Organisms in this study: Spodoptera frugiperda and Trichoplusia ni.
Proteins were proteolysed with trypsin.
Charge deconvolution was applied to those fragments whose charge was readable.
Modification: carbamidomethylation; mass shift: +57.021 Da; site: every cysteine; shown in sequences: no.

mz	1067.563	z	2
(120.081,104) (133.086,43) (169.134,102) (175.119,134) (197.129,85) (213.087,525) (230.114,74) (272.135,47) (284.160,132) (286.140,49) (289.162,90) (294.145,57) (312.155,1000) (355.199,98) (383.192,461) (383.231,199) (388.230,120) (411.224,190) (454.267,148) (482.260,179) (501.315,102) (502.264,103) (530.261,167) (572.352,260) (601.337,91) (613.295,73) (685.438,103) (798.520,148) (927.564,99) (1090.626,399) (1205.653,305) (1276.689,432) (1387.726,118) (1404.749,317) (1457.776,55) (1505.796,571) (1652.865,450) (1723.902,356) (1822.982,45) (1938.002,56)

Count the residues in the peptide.
It contains 19 residues.

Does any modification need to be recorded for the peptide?
Nope.

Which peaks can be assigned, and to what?
120.081: imm. F | 169.134: a2 | 175.119: y1 | 197.129: b2 | 213.087: int(PD) | 230.114: int(TQ) | 272.135: y2-NH3 | 284.160: a3 | 286.140: int(DVA) | 289.162: y2 | 294.145: b3-H2O | 312.155: b3 | 383.192: int(PDVA) | 383.231: a4 | 388.230: y3 | 411.224: b4 | 454.267: a5 | 482.260: b5 | 501.315: y4 | 530.261: int(PDVAF) | 572.352: y5 | 685.438: y6 | 798.520: y7 | 927.564: y8 | 1090.626: y9 | 1205.653: y10 | 1276.689: y11 | 1387.726: y12-NH3 | 1404.749: y12 | 1505.796: y13 | 1652.865: y14 | 1723.902: y15 | 1822.982: y16 | 1938.002: y17

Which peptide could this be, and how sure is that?
VPDVAFTQADYELIALVNR (confident, 99%)

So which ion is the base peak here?
You are looking at b3 at m/z 312.155, which corresponds to the first 3 residues (VPD), charge 1+.

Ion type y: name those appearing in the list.
y1, y2, y3, y4, y5, y6, y7, y8, y9, y10, y11, y12, y13, y14, y15, y16 and y17.

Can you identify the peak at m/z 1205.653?
Peak at m/z 1205.653, assigned y10: the last 10 residues (DYELIALVNR), charge 1+.